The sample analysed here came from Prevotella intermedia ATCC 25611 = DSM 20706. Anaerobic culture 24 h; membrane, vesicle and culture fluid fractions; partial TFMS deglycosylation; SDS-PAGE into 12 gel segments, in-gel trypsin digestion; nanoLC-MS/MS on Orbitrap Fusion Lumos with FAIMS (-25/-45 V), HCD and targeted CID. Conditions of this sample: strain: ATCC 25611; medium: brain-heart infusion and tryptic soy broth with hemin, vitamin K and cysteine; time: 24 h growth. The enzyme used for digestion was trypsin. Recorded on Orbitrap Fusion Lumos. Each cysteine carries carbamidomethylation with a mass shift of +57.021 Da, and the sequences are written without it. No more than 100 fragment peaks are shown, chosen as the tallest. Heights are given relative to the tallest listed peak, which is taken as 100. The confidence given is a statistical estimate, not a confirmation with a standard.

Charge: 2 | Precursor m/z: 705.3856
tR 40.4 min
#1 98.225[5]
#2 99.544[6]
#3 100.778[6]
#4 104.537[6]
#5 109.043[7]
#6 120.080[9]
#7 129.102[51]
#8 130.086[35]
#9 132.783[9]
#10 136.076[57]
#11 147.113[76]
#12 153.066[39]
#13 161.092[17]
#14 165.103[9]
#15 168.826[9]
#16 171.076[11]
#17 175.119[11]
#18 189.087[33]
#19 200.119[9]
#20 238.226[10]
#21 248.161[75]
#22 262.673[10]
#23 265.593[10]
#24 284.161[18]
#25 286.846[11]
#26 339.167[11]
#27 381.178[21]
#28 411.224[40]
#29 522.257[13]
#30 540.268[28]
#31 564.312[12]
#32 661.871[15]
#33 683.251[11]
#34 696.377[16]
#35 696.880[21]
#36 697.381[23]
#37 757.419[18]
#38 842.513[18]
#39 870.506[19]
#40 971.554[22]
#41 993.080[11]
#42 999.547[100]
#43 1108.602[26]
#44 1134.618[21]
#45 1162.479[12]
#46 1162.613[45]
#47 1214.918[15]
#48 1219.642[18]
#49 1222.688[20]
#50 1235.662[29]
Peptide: STLADRLLEYTK (0.99)
Mods: none | Molecular formula: C62H104N16O21 | Error: +0.3 ppm | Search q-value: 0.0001 | Protein match: Elongation factor 4 (lepA, A0A2D3L8F6) | Organism: Prevotella intermedia | Measured neutral mass: 1408.757 Da | Residues the ladder does not order: A4-L7
Annotated peaks: 129.102 is y1-H2O, 130.086 is y1-NH3, 136.076 is imm(Y), 147.113 is y1, 161.092 is a2, 171.076 is b2-H2O, 189.087 is b2, 248.161 is y2, 284.161 is b3-H2O, 411.224 is y3, 522.257 is y4-H2O, 540.268 is y4, 661.871 is y11 2+, 696.377 is parent-H2O 2+, 696.880 is parent-NH3 2+, 697.381 is parent-NH3 2+ isotope, 757.419 is b7, 842.513 is a8, 870.506 is b8, 971.554 is a9, 999.547 is b9, 1108.602 is y9, 1134.618 is a10, 1162.613 is b10